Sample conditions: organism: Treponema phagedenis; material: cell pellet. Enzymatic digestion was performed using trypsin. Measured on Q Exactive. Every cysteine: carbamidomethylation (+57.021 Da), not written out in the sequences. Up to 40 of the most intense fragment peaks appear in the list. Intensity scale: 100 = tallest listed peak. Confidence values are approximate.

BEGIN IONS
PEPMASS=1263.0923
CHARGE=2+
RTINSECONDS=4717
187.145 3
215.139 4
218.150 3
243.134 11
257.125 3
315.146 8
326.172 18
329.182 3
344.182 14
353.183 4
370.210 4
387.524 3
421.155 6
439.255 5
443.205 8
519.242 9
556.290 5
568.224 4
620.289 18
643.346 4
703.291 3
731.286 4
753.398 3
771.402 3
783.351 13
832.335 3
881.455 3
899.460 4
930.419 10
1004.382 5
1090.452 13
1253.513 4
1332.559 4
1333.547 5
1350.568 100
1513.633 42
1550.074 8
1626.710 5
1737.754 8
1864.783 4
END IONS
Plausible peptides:
* LETIWQQLYPYCFYTGDEAK 0.99
Molecular formula: C118H165N25O35S | Theoretical neutral mass: 2524.1621 Da | Precursor error: +3.2 ppm | Intensity explained: 92% | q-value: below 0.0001 | Protein: Polysaccharide biosynthesis protein (FUT82_03130, A0A0B7GR84) | Protein positions: 453-472 | Neutral mass: 2524.170 Da | Order not fixed by the main ion series: L1-E2, I4-W5, G16-E18, A19-K20
Matched peaks: y2 at 218.15, y5 at 519.24, y6 at 620.29, y7 at 783.35, y8 at 930.42, y9 at 1090.45, y10 at 1253.51, y11 at 1350.57, y12 at 1513.63, y13 at 1626.71, b2 at 243.13, b3 at 344.18, b5 at 643.35, b6 at 771.40, b7 at 899.46, y3-H2O at 329.18, y11-H2O at 1332.56, y11-NH3 at 1333.55, y14-NH3 at 1737.75, b3-H2O at 326.17, b4-H2O at 439.26, b6-H2O at 753.40, b7-H2O at 881.46, a2 at 215.14, internal-QQ at 257.13, internal-WQ at 315.15, internal-QQL at 370.21, internal-PYC at 421.16, internal-WQQ at 443.21, internal-IWQQ at 556.29, internal-PYCF at 568.22, internal-PYCFY at 731.29, internal-PYCFYT at 832.34